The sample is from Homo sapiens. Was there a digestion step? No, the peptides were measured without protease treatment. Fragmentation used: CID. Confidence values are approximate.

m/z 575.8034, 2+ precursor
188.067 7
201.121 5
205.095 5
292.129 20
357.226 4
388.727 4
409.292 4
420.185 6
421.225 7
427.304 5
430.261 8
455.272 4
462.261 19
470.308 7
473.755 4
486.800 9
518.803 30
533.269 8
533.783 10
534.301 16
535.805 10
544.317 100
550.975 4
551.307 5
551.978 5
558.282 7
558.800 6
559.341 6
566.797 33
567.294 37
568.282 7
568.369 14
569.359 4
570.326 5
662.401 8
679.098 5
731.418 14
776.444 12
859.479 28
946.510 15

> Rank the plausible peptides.
RLGQIYQSW
ID confidence: 99%

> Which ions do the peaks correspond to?
precursor-17^2+ 567.29
precursor-18^2+ 566.80
b7 859.48
y2 292.13
b8 946.51
b6 731.42
internal QIYQ 533.27
y3 420.19
y1 205.10
b8^2+ 473.76
b4 455.27

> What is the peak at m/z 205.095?
The ion y1 accounts for m/z 205.095: the last residue (W), charge 1+.

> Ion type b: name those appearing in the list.
b4, b6, b7 and b8.

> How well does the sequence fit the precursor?
Since the calculated m/z is 575.8038, the error works out to -0.7 ppm.

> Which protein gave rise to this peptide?
Protein RER1 (RER1, O15258), residues 24 to 32.